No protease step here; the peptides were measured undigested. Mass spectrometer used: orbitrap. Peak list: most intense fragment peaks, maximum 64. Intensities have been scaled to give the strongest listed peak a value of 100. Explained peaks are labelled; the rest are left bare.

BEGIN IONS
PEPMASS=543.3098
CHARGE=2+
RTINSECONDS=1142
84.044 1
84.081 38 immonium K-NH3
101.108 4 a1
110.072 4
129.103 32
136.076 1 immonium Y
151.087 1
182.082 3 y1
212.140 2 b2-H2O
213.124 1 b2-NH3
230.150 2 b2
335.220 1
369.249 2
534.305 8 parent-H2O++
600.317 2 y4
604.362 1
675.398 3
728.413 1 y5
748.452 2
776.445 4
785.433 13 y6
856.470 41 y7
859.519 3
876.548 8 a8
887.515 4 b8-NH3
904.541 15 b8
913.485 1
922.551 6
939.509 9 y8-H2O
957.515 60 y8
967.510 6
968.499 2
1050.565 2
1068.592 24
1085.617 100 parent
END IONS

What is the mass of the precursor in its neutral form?
The value is 1084.605 Da, the product of (m/z − 1.00728) and 2.

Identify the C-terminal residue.
Y, that is, tyrosine.

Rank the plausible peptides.
KTAGKRYVY (very strong)

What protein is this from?
Protein C-ets-1 (ETS1, P14921), residues 404 to 412.

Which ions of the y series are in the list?
y1, y4, y5, y6, y7 and y8.

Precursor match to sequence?
Calculated m/z 543.3087 implies an error of +1.9 ppm.

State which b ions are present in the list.
b2 and b8.